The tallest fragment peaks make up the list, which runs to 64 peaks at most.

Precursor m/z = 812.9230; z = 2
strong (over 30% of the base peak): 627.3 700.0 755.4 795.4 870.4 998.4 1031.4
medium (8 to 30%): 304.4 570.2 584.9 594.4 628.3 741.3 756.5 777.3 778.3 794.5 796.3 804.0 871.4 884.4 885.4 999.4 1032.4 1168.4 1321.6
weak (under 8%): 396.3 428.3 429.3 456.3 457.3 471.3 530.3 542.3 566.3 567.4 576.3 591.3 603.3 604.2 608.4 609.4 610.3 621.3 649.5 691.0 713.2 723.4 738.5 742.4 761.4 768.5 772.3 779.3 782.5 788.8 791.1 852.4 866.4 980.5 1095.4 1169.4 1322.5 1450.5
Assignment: ILTEHFEKPPEER
Reliability: 99%
Molecular formula: C73H113N19O23; Precursor mass error: +3.6 ppm; Share of listed intensity explained: 70%; Source protein: Maternal protein exuperantia (BEMITA_LOCUS10617, A0A9P0AJI7); Observed mass: 1623.831 Da
Interpreted peaks: 304.4 [y(2)] | 457.3 [b(4)] | 530.3 [y(4)] | 566.3 [a(5)] | 576.3 [b(5)-H2O] | 584.9 [y(9)^2] | 594.4 [b(5)] | 609.4 [y(5)-H2O] | 610.3 [y(5)-NH3] | 627.3 [y(5)] | 628.3 [y(5)+i] | 649.5 [y(10)^2] | 700.0 [y(11)^2] | 713.2 [a(6)] | 723.4 [b(6)-H2O] | 741.3 [b(6)] | 742.4 [b(6)+i] | 755.4 [y(6)] | 804.0 [precursor-H2O^2] | 852.4 [b(7)-H2O] | 866.4 [y(7)-H2O] | 870.4 [b(7)] | 871.4 [b(7)+i] | 884.4 [y(7)] | 885.4 [y(7)+i] | 980.5 [b(8)-H2O] | 998.4 [b(8)] | 999.4 [b(8)+i] | 1031.4 [y(8)] | 1032.4 [y(8)+i] | 1095.4 [b(9)] | 1168.4 [y(9)] | 1169.4 [y(9)+i] | 1321.6 [b(11)] | 1322.5 [b(11)+i] | 1450.5 [b(12)]

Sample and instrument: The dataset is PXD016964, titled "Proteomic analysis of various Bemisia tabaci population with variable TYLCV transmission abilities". The origin of the sample is Bemisia tabaci. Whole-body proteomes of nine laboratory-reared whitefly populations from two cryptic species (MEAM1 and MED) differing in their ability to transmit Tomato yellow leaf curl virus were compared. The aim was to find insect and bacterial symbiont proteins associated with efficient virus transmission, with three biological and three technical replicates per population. Sample details: material: whole adult insects; medium: cotton seedlings. Cleaved with trypsin. Instrument: LTQ Orbitrap Velos. Expect fragment mass errors of up to 0.5 m/z.